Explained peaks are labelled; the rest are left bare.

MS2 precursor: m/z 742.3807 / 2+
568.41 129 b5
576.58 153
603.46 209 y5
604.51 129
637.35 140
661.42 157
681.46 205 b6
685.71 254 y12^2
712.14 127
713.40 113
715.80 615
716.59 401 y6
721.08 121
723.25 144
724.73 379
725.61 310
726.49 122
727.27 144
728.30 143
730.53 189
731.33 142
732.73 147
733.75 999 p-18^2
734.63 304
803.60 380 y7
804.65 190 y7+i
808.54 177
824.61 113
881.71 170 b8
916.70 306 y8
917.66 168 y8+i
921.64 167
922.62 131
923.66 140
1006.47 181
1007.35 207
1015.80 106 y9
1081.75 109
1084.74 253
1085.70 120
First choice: NPQEVLSLQDNAR
Reliability: firm, 99%
Calculated monoisotopic mass: 1482.7427 Da
Mass error: +2.8 ppm
Matched intensity: 40%
Backbone bonds with an ion: 6 of 12
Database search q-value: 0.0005

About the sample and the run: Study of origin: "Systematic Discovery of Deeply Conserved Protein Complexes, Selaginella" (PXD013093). Derived from Selaginella moellendorffii. Peptides were produced with trypsin as the protease. Spectra were acquired on Orbitrap Fusion Lumos. Low-resolution MS/MS; allow 0.5 m/z on fragment masses.